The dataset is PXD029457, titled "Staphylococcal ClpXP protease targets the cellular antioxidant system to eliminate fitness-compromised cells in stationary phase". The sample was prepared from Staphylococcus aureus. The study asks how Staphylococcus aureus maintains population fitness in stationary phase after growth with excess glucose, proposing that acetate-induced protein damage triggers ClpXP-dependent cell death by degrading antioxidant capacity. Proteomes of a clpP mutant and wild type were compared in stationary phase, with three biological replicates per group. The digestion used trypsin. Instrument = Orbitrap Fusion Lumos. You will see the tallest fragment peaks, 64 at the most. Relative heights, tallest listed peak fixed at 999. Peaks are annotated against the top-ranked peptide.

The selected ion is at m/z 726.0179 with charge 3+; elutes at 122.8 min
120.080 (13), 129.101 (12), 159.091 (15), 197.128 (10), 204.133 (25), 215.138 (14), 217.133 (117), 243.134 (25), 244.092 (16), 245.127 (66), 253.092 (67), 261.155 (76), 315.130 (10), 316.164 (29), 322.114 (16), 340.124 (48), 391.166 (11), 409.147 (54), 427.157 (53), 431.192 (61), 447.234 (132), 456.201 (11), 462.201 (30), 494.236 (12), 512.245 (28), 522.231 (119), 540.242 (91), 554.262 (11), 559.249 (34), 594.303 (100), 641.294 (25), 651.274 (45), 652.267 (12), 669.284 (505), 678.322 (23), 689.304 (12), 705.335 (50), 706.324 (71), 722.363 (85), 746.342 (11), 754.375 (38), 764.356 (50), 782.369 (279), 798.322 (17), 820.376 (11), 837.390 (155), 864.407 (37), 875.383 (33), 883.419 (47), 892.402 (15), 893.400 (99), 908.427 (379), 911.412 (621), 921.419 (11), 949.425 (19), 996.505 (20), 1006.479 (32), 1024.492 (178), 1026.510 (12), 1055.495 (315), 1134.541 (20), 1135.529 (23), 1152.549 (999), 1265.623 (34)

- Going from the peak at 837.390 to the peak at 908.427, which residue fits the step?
  Spacing 71.037 -> alanine (A), residue mass 71.037.

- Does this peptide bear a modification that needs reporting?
  No, nothing to report.

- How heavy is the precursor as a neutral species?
  2175.032 Da, the result of (m/z minus 1.00728) times 3.

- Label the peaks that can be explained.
  y2 = 204.133, y3 = 261.155, y4 = 447.234, y5 = 594.303, y6 = 722.363, y7 = 837.390, y8 = 908.427, y9 = 1055.495, y10 = 1152.549, y11 = 1265.623, y13^2 = 754.375, b2 = 253.092, b3 = 340.124, b4 = 427.157, b5 = 540.242, b6 = 669.284, b7 = 782.369, b8 = 911.412, b9 = 1024.492, y1-18 = 129.101, y6-17 = 705.335, y10-18 = 1134.541, y10-17 = 1135.529, b3-18 = 322.114, b4-18 = 409.147, b5-18 = 522.231, b6-18 = 651.274, b7-18 = 764.356, b8-18 = 893.400, b9-18 = 1006.479, a5 = 512.245, a8 = 883.419, a9 = 996.505, int(IE-28) = 215.138, int(PF-28) = 217.133, int(IE) = 243.134, int(DQ) = 244.092, int(PF) = 245.127, int(ADQ) = 315.130, int(PFA) = 316.164, int(PFAD) = 431.192, int(FADQ) = 462.201, int(PFADQ) = 559.249, int(PFADQF) = 706.324, imm. F = 120.080, imm. W = 159.091

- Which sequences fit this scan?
  DHSSIEIELPFADQFWGGK (secure, 99%)

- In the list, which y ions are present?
  y2, y3, y4, y5, y6, y7, y8, y9, y10, y11 and y13.

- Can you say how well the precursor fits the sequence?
  Compared with the calculated m/z (726.0164), the error amounts to +2.1 ppm.